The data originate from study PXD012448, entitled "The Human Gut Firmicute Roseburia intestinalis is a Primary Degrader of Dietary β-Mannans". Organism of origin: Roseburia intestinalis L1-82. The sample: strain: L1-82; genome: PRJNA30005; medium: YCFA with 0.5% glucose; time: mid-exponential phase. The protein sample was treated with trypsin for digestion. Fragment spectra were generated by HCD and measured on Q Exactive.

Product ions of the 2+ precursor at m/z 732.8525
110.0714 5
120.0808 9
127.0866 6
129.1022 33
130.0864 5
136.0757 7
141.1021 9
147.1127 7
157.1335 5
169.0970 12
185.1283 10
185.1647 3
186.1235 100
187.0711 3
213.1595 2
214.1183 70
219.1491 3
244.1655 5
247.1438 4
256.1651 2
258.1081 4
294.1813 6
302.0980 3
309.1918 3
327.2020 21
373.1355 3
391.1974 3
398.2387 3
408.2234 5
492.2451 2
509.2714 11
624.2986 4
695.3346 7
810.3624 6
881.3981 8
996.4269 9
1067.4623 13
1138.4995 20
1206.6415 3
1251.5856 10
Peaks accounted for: [(120.0808, "imm F"), (129.1022, "y1-H2O"), (130.0864, "y1-NH3"), (147.1127, "y1"), (157.1335, "IA-CO internal"), (185.1283, "IA internal"), (185.1647, "VI-CO internal"), (186.1235, "a2"), (187.0711, "AD internal"), (213.1595, "VI internal"), (214.1183, "b2"), (256.1651, "IAA internal"), (258.1081, "AAD internal"), (294.1813, "y2"), (302.0980, "DAD internal"), (309.1918, "b3-H2O"), (327.2020, "b3"), (373.1355, "ADAD internal"), (391.1974, "y3-NH3"), (398.2387, "b4"), (408.2234, "y3"), (492.2451, "y4-NH3"), (509.2714, "y4"), (624.2986, "y5"), (695.3346, "y6"), (810.3624, "y7"), (881.3981, "y8"), (996.4269, "y9"), (1067.4623, "y10"), (1138.4995, "y11"), (1251.5856, "y12")]
Candidates:
1. NVIAADADADTNFK: 99%
PTMs: none | Molecular formula: C62H97N17O24 | Matched intensity: 88% | Bonds covered: 12 of 13 | Precursor neutral mass: 1463.690 Da | Residues the ladder does not order: N1-V2